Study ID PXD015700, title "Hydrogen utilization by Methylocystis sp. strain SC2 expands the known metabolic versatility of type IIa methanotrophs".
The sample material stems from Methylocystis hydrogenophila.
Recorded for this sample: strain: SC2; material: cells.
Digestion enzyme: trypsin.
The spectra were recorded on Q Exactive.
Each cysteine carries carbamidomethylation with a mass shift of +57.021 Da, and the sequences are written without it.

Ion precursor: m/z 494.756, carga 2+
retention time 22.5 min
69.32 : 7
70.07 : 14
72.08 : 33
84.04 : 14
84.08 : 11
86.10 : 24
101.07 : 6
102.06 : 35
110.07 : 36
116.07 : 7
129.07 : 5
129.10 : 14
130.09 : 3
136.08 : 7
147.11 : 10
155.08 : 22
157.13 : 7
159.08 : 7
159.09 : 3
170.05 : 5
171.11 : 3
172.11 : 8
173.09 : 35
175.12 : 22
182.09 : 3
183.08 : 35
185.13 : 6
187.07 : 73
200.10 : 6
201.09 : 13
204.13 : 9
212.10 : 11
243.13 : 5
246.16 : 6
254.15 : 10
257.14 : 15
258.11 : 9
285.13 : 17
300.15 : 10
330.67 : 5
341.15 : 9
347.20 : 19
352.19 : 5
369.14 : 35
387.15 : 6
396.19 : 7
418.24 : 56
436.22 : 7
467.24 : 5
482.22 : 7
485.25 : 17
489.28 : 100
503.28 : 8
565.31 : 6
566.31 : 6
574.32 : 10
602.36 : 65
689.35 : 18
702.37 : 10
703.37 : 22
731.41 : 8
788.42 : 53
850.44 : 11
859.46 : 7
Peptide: EAGELAATGR(+14.02)
How sure: 75%
Lower-ranked matches: none close
Neutral mass: 987.497 Da
Ion assignments:
84.04	immonium E-H2O
86.10	immonium L/I
101.07	int(AG-CO)
102.06	a1
129.07	int(AG)
157.13	int(LA-CO)
159.08	int(TG)
172.11	y1-NH3
173.09	a2
183.08	b2-H2O
185.13	int(LA)
187.07	int(GE)
201.09	b2
243.13	int(EL)
246.16	y2
258.11	b3
300.15	int(GEL)
347.20	y3
369.14	b4-H2O
387.15	b4
418.24	y4
482.22	b5-H2O
489.28	y5
602.36	y6
731.41	y7
788.42	y8
859.46	y9